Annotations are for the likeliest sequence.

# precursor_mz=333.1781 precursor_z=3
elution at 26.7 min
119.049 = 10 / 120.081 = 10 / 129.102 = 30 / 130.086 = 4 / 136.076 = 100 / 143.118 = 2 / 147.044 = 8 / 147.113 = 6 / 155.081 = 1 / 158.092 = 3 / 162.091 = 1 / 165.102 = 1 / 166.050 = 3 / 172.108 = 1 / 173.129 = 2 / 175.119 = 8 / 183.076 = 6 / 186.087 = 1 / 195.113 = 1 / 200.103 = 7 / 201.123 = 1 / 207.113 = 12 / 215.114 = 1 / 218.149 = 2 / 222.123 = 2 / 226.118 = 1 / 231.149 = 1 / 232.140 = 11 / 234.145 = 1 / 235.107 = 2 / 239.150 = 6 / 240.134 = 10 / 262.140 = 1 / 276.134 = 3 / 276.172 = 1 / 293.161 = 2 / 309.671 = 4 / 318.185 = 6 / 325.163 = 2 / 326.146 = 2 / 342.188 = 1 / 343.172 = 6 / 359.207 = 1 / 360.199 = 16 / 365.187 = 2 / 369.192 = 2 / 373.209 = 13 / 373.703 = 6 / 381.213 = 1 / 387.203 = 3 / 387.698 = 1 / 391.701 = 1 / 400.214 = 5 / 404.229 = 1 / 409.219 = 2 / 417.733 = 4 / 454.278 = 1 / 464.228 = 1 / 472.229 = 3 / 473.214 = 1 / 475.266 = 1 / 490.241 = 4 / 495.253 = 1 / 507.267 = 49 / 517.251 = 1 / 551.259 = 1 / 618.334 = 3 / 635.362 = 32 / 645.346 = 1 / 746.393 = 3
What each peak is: y1 175.119, y2 232.140, y3 360.199, y4 507.267, y5 635.362, y5++ 318.185, y7++ 417.733, b2 235.107, y1-NH3 158.092, y2-NH3 215.114, y3-H2O 342.188, y3-NH3 343.172, y4-NH3 490.241, y5-NH3 618.334, y5-NH3++ 309.671, y6-NH3 746.393, y6-NH3++ 373.703, y7-NH3++ 409.219, a2 207.113, int(AQ-CO) 172.108, int(QG) 186.087, int(AQ) 200.103, int(FQ) 276.134, int(KF) 276.172, int(QKF) 404.229, int(AQKF) 475.266, imm F 120.081, imm Y 136.076
Likeliest peptide: YAQKFQGR (prob. 0.99)
PTMs: none
Elemental formula: C45H68N14O12
Monoisotopic mass: 996.5141 Da
Precursor error: -1.6 ppm
Intensity explained: 67%
Backbone bonds with an ion: 7 of 7
Observed mass: 996.512 Da
Order not fixed by the main ion series: none

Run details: Species of origin: Homo sapiens. Sample details: clinical group: histologically normal; time: adult; material: gallbladder; extract: basic reversed-phase peptide fractionation; method: basic reversed-phase fractionation, LTQ Orbitrap Elite; fraction: 23. Fragmentation = HCD.